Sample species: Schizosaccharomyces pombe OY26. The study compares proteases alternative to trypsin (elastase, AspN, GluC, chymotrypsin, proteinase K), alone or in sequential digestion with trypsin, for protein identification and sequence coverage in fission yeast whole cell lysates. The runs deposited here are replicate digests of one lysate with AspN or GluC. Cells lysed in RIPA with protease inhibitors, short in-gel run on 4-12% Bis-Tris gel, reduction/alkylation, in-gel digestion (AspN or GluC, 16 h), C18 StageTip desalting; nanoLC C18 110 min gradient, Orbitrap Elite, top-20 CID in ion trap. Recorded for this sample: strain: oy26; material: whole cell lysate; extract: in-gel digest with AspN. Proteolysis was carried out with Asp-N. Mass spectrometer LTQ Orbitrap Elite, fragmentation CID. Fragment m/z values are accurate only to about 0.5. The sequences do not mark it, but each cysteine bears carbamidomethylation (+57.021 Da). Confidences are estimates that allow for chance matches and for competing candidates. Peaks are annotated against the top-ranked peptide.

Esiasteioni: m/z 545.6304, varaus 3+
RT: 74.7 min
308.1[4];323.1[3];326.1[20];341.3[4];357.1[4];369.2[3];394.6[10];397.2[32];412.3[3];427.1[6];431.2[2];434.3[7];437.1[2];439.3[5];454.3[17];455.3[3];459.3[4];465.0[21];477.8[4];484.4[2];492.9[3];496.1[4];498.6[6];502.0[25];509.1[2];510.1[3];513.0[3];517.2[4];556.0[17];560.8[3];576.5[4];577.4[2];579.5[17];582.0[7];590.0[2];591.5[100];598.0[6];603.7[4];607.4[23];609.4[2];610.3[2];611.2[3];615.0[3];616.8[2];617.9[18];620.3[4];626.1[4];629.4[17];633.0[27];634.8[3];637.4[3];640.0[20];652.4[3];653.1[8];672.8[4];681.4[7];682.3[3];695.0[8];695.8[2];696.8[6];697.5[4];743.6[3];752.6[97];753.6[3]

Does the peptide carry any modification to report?
No.

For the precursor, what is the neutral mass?
In daltons, 1633.869, from (m/z − 1.00728) × 3.

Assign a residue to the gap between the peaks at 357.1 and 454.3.
Difference 97.2, in line with proline (P) (residue mass 97.1).

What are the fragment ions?
y3 +PQL = 357.1, y4 +P = 454.3, b10^2 = 556.0, b11^2 +A = 591.5, b11^3 = 394.6, b12^2 +P = 640.0, b14^2 +PQ = 752.6, y4 isotope = 455.3

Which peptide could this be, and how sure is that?
DPARVAAWSRAPPQL - 99%

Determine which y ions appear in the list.
y3 and y4.